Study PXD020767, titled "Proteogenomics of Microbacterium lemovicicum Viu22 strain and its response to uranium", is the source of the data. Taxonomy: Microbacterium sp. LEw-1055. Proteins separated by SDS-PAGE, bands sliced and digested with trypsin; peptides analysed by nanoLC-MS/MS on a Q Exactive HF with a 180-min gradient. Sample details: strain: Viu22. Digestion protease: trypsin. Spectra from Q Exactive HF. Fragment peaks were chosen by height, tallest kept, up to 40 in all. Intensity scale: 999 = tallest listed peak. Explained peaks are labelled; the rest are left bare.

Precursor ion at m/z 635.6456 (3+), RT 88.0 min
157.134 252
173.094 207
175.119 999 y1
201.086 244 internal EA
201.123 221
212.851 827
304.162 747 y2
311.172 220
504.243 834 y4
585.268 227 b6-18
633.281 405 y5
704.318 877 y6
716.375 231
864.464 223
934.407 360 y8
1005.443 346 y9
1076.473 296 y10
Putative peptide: SSNVNTIIAATEAEAEER
Reliability: good
PTMs: none; Molecular formula: C77H129N23O33; Share of listed intensity explained: 71%; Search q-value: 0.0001